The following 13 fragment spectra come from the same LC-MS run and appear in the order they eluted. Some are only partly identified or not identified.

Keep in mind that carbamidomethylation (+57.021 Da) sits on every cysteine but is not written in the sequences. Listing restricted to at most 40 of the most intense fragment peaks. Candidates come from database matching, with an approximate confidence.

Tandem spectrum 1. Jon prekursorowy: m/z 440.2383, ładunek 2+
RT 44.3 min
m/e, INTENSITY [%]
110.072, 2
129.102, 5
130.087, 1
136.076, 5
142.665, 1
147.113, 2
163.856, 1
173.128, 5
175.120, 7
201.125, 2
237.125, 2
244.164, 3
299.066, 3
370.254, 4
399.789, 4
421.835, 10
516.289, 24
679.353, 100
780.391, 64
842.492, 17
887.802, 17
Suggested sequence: VTYNQVR (more likely than not, 80%) / something unlisted (less likely, 20%)
Precursor neutral mass: 878.462 Da
Ions assigned: 679.353 y5 | 780.391 y6 | 516.289 y4 | 175.120 y1 | 136.076 Imm-Y | 173.128 a2 | 201.125 b2

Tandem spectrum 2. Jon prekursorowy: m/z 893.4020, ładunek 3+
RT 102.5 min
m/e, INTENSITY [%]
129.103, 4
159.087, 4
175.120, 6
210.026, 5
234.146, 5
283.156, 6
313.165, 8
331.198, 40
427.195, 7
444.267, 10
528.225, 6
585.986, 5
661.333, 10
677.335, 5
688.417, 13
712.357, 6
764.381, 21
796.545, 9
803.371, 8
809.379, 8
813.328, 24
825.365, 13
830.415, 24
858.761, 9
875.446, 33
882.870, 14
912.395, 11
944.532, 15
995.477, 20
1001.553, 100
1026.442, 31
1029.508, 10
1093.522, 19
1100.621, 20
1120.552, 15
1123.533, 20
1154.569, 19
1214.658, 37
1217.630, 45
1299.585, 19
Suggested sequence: not identified
Precursor neutral mass: 2677.184 Da
Part of the spectrum fits: EEPSQNVGNAAGPLVFR, charge 2, m/z 892.95; its peaks: 175.120 y1 | 688.417 y6 | 944.532 y9 | 1001.553 y10 | 1026.442 b10 | 1100.621 y11 | 1214.658 y12

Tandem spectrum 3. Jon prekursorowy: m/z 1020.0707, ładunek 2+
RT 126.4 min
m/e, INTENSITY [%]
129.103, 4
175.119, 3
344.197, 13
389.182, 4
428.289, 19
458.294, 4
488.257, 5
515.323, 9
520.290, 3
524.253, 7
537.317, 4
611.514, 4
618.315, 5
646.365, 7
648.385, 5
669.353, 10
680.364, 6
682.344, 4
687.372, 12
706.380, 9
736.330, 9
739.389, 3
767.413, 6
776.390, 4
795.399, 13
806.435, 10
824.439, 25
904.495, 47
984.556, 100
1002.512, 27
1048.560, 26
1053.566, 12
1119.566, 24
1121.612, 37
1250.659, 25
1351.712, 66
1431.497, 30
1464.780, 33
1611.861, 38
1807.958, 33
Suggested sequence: no reliable match
Precursor neutral mass: 2038.127 Da

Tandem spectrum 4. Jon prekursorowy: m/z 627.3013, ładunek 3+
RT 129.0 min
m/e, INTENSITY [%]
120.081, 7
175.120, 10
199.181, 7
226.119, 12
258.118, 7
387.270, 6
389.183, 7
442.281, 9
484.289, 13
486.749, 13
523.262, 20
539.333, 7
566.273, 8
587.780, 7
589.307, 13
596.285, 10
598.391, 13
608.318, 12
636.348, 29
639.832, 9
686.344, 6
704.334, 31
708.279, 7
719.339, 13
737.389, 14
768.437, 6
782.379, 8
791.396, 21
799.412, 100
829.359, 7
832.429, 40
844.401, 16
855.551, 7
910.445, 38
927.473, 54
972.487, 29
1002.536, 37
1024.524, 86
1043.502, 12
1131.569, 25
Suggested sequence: no reliable match
Precursor neutral mass: 1878.882 Da
Part of the spectrum fits: EQIDIFEGIKDSQAQR, charge 3, m/z 626.32; its peaks: 175.120 y1 | 589.307 y5 | 704.334 y6 | 832.429 y7 | 1002.536 y9 | 1131.569 y10

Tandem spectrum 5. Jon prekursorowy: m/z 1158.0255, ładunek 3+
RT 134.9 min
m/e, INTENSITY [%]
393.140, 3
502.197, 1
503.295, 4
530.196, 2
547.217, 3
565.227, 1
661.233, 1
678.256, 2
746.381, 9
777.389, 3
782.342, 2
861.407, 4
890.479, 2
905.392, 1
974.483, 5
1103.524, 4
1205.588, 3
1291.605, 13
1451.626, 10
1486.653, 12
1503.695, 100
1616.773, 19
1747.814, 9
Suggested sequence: not identified
Precursor neutral mass: 3471.055 Da
Part of the spectrum fits: NDYATMLPDSTEIDQDTINR, charge 2, m/z 1156.52; its peaks: 393.140 b3 | 503.295 y4 | 565.227 b5 | 746.381 y6 | 861.407 y7 | 1291.605 y11 | 1503.695 y13 | 1616.773 y14 | 1747.814 y15

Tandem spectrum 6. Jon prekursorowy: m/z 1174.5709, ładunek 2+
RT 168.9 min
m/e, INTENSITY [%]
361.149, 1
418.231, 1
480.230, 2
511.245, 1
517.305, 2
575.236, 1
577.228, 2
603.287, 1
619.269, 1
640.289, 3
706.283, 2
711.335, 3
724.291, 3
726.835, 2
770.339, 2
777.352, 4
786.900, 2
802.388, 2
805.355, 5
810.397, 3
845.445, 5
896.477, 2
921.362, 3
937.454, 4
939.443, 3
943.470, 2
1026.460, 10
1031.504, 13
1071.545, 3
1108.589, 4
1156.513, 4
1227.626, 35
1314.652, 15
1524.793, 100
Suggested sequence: not identified
Precursor neutral mass: 2347.127 Da

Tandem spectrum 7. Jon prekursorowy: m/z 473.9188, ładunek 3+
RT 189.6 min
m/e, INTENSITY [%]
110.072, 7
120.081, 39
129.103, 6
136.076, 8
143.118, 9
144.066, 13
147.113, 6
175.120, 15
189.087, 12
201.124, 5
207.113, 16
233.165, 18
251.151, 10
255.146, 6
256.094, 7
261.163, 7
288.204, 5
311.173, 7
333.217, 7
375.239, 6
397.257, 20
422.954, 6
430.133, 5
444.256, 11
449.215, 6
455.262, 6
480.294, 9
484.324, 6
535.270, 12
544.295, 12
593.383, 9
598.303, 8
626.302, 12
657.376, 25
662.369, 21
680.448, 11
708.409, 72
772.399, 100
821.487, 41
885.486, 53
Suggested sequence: no reliable match
Precursor neutral mass: 1418.735 Da

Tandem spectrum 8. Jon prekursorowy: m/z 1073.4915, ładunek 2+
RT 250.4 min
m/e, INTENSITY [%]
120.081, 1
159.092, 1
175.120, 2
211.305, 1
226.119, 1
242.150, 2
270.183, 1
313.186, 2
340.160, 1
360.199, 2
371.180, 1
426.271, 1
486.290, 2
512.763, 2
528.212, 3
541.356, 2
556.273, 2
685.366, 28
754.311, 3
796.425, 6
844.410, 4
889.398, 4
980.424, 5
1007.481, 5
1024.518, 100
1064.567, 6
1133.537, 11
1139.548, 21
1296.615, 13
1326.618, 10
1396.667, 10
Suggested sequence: none found
Precursor neutral mass: 2144.968 Da

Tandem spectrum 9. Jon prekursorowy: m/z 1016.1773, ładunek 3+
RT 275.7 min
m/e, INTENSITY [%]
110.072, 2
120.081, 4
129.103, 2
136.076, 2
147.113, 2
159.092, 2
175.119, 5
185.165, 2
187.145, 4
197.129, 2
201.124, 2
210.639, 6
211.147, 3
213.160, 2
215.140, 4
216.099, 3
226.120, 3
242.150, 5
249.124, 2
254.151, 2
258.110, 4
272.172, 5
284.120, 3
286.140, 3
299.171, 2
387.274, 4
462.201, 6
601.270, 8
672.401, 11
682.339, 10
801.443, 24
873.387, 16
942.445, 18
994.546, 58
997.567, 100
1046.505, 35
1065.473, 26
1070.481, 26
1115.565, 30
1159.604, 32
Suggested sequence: none found
Precursor neutral mass: 3045.510 Da

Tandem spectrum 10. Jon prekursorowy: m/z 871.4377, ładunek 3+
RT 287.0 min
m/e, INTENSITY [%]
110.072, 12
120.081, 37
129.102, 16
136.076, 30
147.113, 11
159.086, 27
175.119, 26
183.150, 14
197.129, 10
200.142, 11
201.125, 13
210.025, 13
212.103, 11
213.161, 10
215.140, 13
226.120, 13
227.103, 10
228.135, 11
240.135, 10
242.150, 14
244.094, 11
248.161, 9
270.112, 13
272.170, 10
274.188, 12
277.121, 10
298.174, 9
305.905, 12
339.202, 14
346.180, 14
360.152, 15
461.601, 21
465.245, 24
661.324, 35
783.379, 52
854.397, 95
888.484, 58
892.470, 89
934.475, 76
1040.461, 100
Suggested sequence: not identified
Precursor neutral mass: 2611.291 Da

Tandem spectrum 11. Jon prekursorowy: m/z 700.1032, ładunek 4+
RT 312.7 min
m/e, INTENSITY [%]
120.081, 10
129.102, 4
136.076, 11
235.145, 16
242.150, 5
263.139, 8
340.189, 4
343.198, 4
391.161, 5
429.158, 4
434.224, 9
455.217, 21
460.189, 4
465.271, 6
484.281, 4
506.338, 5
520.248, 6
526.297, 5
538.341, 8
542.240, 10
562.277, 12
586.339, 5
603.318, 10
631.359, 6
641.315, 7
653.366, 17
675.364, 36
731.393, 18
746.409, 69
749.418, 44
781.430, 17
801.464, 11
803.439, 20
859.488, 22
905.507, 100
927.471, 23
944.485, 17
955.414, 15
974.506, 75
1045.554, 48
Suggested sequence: unidentified
Precursor neutral mass: 2796.384 Da

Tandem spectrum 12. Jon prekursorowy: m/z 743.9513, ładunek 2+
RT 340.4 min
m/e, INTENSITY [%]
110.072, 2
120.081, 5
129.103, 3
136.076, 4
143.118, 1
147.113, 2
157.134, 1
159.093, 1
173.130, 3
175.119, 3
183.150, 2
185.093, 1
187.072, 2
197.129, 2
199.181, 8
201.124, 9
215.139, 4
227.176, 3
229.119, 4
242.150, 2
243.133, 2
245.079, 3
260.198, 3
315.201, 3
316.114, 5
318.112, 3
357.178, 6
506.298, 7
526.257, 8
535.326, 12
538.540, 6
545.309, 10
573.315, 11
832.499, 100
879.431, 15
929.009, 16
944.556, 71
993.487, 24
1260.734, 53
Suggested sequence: LLSLDLPSLGAFLK (about even, 60%) / something unlisted (about even, 40%)
Precursor neutral mass: 1485.888 Da
Ions assigned: 832.499 y8 | 1260.734 y12 | 535.326 y5 | 201.124 LS internal | 199.181 a2 | 120.081 Imm-F | 229.119 LD internal | 227.176 b2 | 260.198 y2 | 173.130 LS-CO internal | 129.103 y1-H2O | 242.150 LGA internal | 147.113 y1 | 185.093 PS internal

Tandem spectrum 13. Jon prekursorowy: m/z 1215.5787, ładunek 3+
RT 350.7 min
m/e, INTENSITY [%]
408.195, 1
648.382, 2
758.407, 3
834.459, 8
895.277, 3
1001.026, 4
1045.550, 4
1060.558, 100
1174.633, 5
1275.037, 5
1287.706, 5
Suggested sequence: M[Oxidation]DLSGNEIEYMEPHVFETVPHLQSLQLDSNR (less likely, 35%) / MDLSGNEIEYM[Oxidation]EPHVFETVPHLQSLQLDSNR (less likely, 25%) / something unlisted (about even, 40%)
The site of the modification is ambiguous.
Precursor neutral mass: 3643.714 Da
Ions assigned under the best match: 1060.558 y9

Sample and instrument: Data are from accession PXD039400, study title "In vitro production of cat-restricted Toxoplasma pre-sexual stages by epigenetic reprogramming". Organisms in this study: Homo sapiens and Toxoplasma gondii RH. The digest was prepared with trypsin. The peptides were measured on Q Exactive HF.